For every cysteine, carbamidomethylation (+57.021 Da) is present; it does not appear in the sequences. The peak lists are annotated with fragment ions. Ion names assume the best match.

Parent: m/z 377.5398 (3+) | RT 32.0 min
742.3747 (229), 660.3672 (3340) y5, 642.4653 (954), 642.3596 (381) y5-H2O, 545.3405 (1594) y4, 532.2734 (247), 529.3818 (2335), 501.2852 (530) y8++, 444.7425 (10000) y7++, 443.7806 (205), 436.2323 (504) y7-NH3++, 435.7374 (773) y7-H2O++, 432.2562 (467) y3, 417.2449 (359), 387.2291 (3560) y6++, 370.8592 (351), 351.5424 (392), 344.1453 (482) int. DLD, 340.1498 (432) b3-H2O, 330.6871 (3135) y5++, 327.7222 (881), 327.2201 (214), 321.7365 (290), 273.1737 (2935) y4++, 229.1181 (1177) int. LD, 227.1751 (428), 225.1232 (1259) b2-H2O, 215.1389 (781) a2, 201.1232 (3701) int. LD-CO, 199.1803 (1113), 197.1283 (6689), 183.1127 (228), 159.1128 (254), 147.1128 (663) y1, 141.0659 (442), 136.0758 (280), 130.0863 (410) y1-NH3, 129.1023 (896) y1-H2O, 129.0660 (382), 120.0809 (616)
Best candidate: ELDLDLREK
Match probability: 99%
PTMs: none; Chemical formula: C48H83N13O18; Error: -0.3 ppm; Share of listed intensity explained: 69%; Backbone bonds with an ion: 7 of 8; Measured neutral mass: 1129.598 Da; Order not shown by the fragments: R7-E8

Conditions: Conditions of this sample: run type: standard. MS2 fragmentation method: HCD. Source: synthetic peptides.